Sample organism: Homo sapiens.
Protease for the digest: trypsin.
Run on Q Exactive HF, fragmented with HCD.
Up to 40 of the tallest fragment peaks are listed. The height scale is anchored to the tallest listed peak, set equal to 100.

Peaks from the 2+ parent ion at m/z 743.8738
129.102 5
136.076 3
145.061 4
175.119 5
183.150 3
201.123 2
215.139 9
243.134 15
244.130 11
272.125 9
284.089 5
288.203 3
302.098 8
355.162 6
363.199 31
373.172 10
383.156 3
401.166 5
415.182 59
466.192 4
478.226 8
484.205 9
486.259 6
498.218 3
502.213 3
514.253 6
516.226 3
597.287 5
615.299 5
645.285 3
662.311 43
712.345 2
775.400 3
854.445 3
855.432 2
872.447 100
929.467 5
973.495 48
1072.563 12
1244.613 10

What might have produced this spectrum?
IED(+57.02)VTPIPSDSTR
Certainty: probable
Alternative assignments: none in contention

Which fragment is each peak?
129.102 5 unknown
136.076 3 unknown
145.061 4 unknown
175.119 5 y1
183.150 3 unknown
201.123 2 int(VT)
215.139 9 a2
243.134 15 b2
244.130 11 int(D(+57.02)V-CO)
272.125 9 int(D(+57.02)V)
284.089 5 int(ED(+57.02)-H2O)
288.203 3 unknown
302.098 8 int(ED(+57.02))
355.162 6 int(D(+57.02)VT-H2O)
363.199 31 y3
373.172 10 int(D(+57.02)VT)
383.156 3 int(ED(+57.02)V-H2O)
401.166 5 int(ED(+57.02)V)
415.182 59 b3
466.192 4 unknown
478.226 8 y4
484.205 9 unknown
486.259 6 a4
498.218 3 unknown
502.213 3 int(ED(+57.02)VT)
514.253 6 b4
516.226 3 unknown
597.287 5 b5-H2O
615.299 5 b5
645.285 3 y6-NH3
662.311 43 y6
712.345 2 unknown
775.400 3 y7
854.445 3 y8-H2O
855.432 2 unknown
872.447 100 y8
929.467 5 unknown
973.495 48 y9
1072.563 12 y10
1244.613 10 y11

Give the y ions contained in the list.
y1, y3, y4, y6, y7, y8, y9, y10 and y11.